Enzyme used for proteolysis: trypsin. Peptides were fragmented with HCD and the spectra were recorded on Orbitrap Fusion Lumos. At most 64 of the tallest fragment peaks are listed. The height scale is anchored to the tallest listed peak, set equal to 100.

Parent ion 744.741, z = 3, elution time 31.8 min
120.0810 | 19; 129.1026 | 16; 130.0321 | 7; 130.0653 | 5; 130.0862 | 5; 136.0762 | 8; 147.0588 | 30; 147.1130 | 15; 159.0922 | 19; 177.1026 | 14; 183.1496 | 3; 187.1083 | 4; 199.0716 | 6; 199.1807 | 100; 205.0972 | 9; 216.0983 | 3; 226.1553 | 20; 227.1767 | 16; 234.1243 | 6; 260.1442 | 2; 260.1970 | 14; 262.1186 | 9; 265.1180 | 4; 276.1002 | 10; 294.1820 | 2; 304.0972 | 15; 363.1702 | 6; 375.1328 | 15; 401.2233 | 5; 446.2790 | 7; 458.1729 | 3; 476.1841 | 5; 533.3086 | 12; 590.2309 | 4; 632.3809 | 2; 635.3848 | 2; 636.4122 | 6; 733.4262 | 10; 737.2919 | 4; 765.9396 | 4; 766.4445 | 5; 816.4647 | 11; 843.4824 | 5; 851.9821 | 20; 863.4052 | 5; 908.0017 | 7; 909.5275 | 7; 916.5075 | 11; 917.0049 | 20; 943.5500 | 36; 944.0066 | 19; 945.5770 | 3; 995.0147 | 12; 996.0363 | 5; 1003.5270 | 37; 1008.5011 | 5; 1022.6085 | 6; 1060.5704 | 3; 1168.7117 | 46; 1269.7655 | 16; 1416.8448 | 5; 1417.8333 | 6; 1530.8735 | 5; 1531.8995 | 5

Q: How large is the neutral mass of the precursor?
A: (m/z − 1.00728) × 3 = 2231.201 Da.

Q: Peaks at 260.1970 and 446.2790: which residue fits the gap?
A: The distance between the peaks is 186.0820, which fits the residue mass of tryptophan (W), 186.0793.

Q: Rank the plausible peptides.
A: {"LIC[+71.0371]EATNFTPKPITVSWLK": 0.90}

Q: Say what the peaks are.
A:
m/z 147.1130: y1 +K
m/z 260.1970: y2 +L
m/z 446.2790: y3 +W
m/z 533.3086: y4 +S
m/z 632.3809: y5 +V
m/z 733.4262: y6 +T
m/z 1168.7117: y10
m/z 1269.7655: y11 +T
m/z 635.3848: y11++
m/z 1416.8448: y12 +F
m/z 1530.8735: y13 +N
m/z 765.9396: y13++
m/z 816.4647: y14++ +T
m/z 851.9821: y15++ +A
m/z 916.5075: y16++ +E
m/z 1003.5270: y17++ +C[+71.0371]
m/z 227.1767: b2 +LI
m/z 401.2233: b3 +C[+71.0371]
m/z 129.1026: y1-H2O
m/z 130.0862: y1-NH3
m/z 908.0017: y16-NH3++
m/z 995.0147: y17-NH3++
m/z 199.1807: a2
m/z 187.1083: internal VS
m/z 216.0983: internal TN
m/z 226.1553: internal PK
m/z 234.1243: internal NF-CO
m/z 262.1186: internal NF
m/z 276.1002: internal C[+71.0371]E-CO
m/z 304.0972: internal C[+71.0371]E
m/z 363.1702: internal TNF
m/z 375.1328: internal C[+71.0371]EA
m/z 476.1841: internal C[+71.0371]EAT
m/z 636.4122: internal PKPITV
m/z 120.0810: immonium F
m/z 159.0922: immonium W
m/z 766.4445: y13++ M+1
m/z 917.0049: y16++ M+1